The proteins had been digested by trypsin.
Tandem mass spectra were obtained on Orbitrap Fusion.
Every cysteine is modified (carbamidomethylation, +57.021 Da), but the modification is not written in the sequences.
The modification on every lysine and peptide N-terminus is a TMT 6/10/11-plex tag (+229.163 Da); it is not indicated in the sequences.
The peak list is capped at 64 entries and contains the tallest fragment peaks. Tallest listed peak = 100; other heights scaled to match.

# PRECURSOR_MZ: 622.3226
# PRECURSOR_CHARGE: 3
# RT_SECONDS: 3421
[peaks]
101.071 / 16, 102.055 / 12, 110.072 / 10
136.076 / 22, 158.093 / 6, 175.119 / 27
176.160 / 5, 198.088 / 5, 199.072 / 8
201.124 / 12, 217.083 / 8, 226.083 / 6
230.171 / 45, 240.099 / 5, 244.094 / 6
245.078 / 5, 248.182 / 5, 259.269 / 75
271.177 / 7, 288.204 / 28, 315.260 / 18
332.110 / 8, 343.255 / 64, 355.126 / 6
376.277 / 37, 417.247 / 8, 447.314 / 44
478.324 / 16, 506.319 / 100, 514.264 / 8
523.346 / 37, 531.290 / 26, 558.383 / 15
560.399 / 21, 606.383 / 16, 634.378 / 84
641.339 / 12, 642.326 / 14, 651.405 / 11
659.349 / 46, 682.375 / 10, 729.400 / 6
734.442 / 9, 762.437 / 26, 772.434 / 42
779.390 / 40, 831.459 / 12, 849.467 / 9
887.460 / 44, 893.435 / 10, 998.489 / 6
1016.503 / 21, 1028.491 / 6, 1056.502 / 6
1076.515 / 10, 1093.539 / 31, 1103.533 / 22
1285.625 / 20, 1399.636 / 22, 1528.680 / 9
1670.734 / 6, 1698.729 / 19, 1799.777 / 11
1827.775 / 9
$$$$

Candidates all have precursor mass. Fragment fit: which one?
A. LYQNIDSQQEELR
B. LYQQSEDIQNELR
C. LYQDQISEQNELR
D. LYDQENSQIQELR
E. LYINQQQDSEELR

Chosen: B (LYQQSEDIQNELR). Matching the b and y ions to the spectrum gives 6 for A, 15 for B, 8 for C, 5 for D and 5 for E.

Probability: 99%
Assignments: immonium Q at 101.071; immonium E at 102.055; immonium Y at 136.076; y1-NH3 at 158.093; y1 at 175.119; int. SE-H2O at 199.072; int. SE at 217.083; int. NE-H2O at 226.083; intact tag at 230.171; int. NE at 244.094; int. ED at 245.078; y2-NH3 at 271.177; y2 at 288.204; a1 at 315.260; int. SED at 332.110; b1 at 343.255; y3 at 417.247; a2 at 478.324; b2 at 506.319; y4-NH3 at 514.264; y4 at 531.290; a3 at 606.383; b3 at 634.378; y5-H2O at 641.339; y5-NH3 at 642.326; y5 at 659.349; a4 at 734.442; b4 at 762.437; y6 at 772.434; b5-H2O at 831.459; b5 at 849.467; y7 at 887.460; y8-H2O at 998.489; y8 at 1016.503; b7-NH3 at 1076.515; b7 at 1093.539; y9 at 1103.533